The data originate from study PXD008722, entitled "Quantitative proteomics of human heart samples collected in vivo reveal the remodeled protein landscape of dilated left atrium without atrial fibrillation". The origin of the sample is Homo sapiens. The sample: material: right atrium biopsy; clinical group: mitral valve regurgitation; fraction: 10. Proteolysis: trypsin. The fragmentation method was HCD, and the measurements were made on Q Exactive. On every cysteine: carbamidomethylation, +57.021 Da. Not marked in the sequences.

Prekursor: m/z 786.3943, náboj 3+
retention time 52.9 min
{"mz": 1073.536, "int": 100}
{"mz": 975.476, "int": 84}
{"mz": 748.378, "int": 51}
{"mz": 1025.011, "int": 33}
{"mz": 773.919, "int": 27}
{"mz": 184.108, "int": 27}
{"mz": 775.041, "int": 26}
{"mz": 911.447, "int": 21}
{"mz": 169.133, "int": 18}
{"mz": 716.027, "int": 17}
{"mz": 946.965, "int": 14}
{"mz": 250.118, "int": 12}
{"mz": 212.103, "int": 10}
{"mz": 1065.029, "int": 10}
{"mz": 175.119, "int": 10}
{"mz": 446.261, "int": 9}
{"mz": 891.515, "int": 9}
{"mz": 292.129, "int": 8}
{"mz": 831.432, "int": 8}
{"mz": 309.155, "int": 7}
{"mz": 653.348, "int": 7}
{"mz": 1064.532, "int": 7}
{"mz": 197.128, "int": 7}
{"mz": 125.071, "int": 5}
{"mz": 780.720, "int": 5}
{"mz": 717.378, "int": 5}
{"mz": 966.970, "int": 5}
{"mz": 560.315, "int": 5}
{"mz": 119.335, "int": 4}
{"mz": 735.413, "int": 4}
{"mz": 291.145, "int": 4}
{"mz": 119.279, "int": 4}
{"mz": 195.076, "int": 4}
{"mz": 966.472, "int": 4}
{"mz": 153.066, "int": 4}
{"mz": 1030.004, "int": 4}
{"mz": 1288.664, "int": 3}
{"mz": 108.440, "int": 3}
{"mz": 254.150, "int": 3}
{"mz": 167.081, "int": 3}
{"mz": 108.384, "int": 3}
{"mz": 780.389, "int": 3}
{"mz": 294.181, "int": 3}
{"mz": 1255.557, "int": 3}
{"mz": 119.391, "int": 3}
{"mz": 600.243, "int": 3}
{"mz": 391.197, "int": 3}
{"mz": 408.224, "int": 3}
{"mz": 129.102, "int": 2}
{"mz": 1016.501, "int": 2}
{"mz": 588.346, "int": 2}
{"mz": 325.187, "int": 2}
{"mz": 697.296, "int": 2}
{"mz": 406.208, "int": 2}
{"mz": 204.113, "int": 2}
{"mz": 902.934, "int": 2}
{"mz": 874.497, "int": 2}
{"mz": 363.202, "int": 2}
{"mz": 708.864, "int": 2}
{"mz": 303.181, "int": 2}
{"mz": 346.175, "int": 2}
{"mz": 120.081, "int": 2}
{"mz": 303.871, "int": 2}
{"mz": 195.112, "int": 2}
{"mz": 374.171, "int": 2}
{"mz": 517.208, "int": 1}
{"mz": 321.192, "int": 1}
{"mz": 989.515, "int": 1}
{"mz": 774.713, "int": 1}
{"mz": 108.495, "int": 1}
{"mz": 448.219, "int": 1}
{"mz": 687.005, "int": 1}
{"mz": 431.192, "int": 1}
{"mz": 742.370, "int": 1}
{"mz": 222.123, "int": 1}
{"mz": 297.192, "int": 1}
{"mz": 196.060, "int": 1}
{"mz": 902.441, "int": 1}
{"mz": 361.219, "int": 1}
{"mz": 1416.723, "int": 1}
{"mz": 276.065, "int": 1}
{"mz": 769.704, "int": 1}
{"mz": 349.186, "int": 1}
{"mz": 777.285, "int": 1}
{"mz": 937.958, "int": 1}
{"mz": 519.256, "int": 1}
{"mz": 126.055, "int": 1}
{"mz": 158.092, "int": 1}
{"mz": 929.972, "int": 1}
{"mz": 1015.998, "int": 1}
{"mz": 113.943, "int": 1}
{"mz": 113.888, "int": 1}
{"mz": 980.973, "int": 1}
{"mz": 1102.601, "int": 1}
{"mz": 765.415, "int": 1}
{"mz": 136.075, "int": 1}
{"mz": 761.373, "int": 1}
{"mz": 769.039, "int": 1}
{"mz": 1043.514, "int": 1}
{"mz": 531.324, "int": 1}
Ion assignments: 175.119 y1; 361.219 y3; 531.324 y5; 588.346 y6; 735.413 y7; 891.515 y8; 446.261 y8++; 560.315 y10++; 653.348 y12++; 717.378 y13++; 773.919 y14++; 831.432 y15++; 911.447 y16++; 946.965 y17++; 975.476 y18++; 1025.011 y19++; 1073.536 y20++; 716.027 y20+++; 748.378 y21+++; 212.103 b2; 309.155 b3; 408.224 b4; 158.092 y1-NH3; 874.497 y8-NH3; 989.515 y9-NH3; 1102.601 y10-NH3; 1288.664 y12-NH3; 1416.723 y13-NH3; 708.864 y13-NH3++; 902.441 y16-H2O++; 902.934 y16-NH3++; 937.958 y17-H2O++; 966.472 y18-H2O++; 966.970 y18-NH3++; 1015.998 y19-H2O++; 1016.501 y19-NH3++; 1064.532 y20-H2O++; 1065.029 y20-NH3++; 195.076 b2-NH3; 291.145 b3-H2O; 292.129 b3-NH3; 391.197 b4-NH3; 448.219 b5-NH3; 519.256 b6-NH3; 184.108 a2; 780.389 prec-H2O+++; 780.720 prec-NH3+++; 169.133 internal PV-CO; 195.112 internal PP; 197.128 internal PV; 254.150 internal PVG; 276.065 internal CD; 294.181 internal PPV; 325.187 internal PVGA; 517.208 internal CDLQ; 600.243 internal PVGACD; 120.081 F immonium
Rank 1: NPPVGACDLQGELDRFGGISVR
ID confidence: near certain
Calculated mass: 2356.1594 Da; Mass error: +0.7 ppm; Explained intensity: 83%; Bonds covered: 17 of 21; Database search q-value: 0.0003; Taxon: Homo sapiens; Order not shown by the fragments: G11-E12, L13-D14, G18-I19, S20-V21